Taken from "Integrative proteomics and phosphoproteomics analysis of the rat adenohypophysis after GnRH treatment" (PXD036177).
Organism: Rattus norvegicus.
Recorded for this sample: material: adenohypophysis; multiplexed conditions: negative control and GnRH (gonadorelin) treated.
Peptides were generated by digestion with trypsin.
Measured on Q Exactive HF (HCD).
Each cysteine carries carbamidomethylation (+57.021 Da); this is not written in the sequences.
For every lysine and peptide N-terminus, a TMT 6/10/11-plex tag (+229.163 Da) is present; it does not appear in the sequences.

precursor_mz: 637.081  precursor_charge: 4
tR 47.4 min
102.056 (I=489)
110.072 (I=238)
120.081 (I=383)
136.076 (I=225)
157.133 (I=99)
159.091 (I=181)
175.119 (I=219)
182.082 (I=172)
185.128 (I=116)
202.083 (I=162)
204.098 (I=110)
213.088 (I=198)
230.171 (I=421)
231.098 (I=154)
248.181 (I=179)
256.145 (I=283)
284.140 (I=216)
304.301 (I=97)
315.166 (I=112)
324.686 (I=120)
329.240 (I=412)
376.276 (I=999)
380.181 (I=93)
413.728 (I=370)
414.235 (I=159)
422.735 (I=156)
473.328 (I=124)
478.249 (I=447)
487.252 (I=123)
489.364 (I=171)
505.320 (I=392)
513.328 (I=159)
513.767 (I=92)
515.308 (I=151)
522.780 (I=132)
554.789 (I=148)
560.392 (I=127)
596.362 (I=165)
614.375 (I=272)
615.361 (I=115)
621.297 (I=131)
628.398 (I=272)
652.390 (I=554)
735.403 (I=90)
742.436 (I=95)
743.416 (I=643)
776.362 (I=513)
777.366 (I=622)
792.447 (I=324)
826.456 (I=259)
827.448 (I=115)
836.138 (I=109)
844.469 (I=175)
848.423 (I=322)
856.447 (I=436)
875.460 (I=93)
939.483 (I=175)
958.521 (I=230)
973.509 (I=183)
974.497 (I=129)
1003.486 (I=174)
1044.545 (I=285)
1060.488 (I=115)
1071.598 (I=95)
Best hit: VPSTETEALASNLM[+15.9949]GM[+15.9949]FEK (confidence 0.99)
Modified residues: oxidation on M14 and oxidation on M16
Elemental formula: C104[13C]8H183N23[15N]2O37S2
Theoretical neutral mass: 2544.2857 Da
Bonds covered: 12 of 18
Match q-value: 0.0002
Protein: Rab GDP dissociation inhibitor alpha (Gdi1, P50398)
Precursor neutral mass: 2544.295 Da
Annotation:
y1 376.276
y2 505.320
y3 652.390
y5 856.447
y6 1003.486
b1 329.240
b3 513.328
b4 614.375
b5 743.416
b6 844.469
b7 973.509
b8 1044.545
y5-CH4SO 792.447
y6-CH4SO 939.483
b4-H2O 596.362
b6-H2O 826.456
int SNL 315.166
E immonium 102.056
F immonium 120.081
whole tag 230.171